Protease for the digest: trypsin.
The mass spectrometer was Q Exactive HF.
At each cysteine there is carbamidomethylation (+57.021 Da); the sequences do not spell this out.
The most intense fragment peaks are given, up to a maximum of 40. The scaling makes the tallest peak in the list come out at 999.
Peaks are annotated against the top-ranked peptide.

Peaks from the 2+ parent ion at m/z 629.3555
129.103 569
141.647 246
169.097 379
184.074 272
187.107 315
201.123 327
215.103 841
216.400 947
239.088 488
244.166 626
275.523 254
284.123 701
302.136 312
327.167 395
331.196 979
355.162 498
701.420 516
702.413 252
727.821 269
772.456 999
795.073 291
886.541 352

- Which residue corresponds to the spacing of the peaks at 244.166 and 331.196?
  Subtraction gives 87.030, which matches the residue mass of serine (S) (87.032).

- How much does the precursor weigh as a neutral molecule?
  The m/z less the proton mass (1.00728), all multiplied by 2, is 1256.696 Da.

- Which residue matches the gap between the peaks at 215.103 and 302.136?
  Taking the difference yields 87.033, in agreement with serine (S), residue mass 87.032.

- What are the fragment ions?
  129.10 y1-H2O, 187.11 a2, 201.12 int LS, 215.10 b2, 244.17 y2, 284.12 b3-H2O, 302.14 b3, 331.20 y3, 355.16 b4-H2O, 701.42 y7, 772.46 y8

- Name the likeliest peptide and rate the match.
  VDSAIAGLSISPK, probability 0.99

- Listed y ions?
  y2, y3, y7 and y8.

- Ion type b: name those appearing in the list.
  b2 and b3.